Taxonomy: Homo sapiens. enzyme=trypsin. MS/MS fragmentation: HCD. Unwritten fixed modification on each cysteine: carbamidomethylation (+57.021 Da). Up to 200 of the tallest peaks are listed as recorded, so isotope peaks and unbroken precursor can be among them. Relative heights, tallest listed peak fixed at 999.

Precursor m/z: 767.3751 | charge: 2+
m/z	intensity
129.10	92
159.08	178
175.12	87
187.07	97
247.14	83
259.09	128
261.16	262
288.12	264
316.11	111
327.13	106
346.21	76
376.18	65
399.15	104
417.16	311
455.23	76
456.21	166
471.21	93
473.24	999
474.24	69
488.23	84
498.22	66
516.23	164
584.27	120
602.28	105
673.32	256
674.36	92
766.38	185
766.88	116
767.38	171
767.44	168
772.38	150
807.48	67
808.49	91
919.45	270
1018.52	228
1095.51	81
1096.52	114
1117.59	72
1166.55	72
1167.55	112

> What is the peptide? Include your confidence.
TGQ[+0.9840]EVVFVAEPDNK
P(correct): 0.99

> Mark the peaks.
129.10 y1-H2O
159.08 b2
187.07 int GQ[+0.9840]
247.14 int VF
259.09 int Q[+0.9840]E
261.16 y2
288.12 b3
316.11 int GQ[+0.9840]E
327.13 int PDN
346.21 int VVF
376.18 y3
399.15 b4-H2O
417.16 b4
455.23 y4-H2O
456.21 y4-NH3
473.24 y4
474.24 y4 isotope
488.23 a5
498.22 b5-H2O
516.23 b5
584.27 y5-H2O
602.28 y5
673.32 y6
767.38 prec(2+)
772.38 y7
919.45 y8
1018.52 y9
1117.59 y10

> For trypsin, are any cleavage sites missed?
It has none.

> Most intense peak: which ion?
That's y4 at m/z 473.24, in other words the last 4 residues (PDNK), charge 1+.

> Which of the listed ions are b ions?
b2, b3, b4 and b5.